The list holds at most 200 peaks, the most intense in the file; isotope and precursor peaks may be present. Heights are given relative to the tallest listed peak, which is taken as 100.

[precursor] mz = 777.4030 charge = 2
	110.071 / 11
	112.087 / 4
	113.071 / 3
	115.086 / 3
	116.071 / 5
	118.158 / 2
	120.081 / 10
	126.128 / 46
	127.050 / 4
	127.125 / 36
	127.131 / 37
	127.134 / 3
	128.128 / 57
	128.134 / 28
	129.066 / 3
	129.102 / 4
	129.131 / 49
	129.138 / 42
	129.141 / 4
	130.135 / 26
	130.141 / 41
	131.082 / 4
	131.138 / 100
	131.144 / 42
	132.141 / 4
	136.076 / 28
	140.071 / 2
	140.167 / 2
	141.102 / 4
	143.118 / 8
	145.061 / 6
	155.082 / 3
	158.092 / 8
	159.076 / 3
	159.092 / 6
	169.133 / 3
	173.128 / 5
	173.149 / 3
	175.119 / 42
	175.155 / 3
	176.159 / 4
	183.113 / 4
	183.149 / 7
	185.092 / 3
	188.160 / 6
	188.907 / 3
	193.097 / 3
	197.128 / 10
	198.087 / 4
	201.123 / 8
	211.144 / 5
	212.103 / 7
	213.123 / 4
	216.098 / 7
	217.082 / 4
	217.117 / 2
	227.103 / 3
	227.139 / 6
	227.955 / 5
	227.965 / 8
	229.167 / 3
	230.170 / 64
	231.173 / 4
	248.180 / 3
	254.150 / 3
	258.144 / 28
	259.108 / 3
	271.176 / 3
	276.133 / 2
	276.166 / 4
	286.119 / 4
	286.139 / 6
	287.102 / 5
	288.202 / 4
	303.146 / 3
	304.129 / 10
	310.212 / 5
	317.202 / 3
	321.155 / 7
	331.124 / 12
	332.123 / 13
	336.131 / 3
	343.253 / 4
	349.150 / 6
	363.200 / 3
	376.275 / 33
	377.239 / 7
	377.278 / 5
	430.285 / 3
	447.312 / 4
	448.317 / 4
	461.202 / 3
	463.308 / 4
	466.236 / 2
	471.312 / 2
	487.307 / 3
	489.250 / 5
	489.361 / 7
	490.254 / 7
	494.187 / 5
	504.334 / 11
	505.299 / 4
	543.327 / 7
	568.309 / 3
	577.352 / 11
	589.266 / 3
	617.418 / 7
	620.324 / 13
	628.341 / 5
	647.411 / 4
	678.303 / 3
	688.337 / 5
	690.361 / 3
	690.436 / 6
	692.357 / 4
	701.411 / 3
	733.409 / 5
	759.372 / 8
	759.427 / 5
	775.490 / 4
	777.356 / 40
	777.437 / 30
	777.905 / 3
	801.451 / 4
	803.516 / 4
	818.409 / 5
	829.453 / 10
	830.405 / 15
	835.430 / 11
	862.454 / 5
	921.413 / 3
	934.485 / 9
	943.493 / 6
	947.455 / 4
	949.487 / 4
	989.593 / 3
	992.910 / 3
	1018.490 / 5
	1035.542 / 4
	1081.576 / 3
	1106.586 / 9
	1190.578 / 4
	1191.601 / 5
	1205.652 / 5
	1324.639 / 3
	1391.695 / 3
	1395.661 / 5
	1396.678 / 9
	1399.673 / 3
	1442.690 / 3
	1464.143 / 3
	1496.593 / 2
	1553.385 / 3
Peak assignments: y1 175.119, y2 276.166, y3 363.200, y6 692.357, y8 934.485, b1 377.239, b2 505.299, b3 620.324, b4 733.409, b5 862.454, b6 949.487, b8 1191.601, y1-17 158.092, immonium R-17 112.087, immonium F 120.081, whole tag 230.170, reporter 126.128, reporter 127.125, reporter 127.131, reporter 127.134, reporter 128.128, reporter 128.134, reporter 129.131, reporter 129.138, reporter 129.141, reporter 130.135, reporter 130.141, reporter 131.138, reporter 131.144, reporter iso1 132.141, whole tag iso1 231.173
Best match: [+229.1629]-FQDLESLESTR
Match probability: 0.99
Modifications: a TMT 6/10/11-plex tag on the N-terminus
Precursor error: -1.4 ppm
Explained intensity: 49%
Bonds covered: 9 of 10
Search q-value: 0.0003
Protein: GH11294p (SmydA-1, Q7K561)
Taxon: Drosophila melanogaster
Measured neutral mass: 1552.791 Da
Stretches of unproven order: L7-E8

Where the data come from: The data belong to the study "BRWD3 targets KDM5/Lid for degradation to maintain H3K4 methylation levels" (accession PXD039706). Species sampled: Drosophila melanogaster. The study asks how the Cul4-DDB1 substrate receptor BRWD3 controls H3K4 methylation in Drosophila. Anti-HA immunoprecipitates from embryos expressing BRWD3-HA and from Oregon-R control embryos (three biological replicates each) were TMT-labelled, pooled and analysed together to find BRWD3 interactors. Recorded for this sample: material: embryos; time: 18-24 h after egg laying; extract: anti-HA immunoprecipitation; mixed conditions: BRWD3-HA IP and Oregon-R control IP, 3 replicates each. Digest: trypsin. The fragmentation method was HCD, and the measurements were made on Orbitrap Fusion.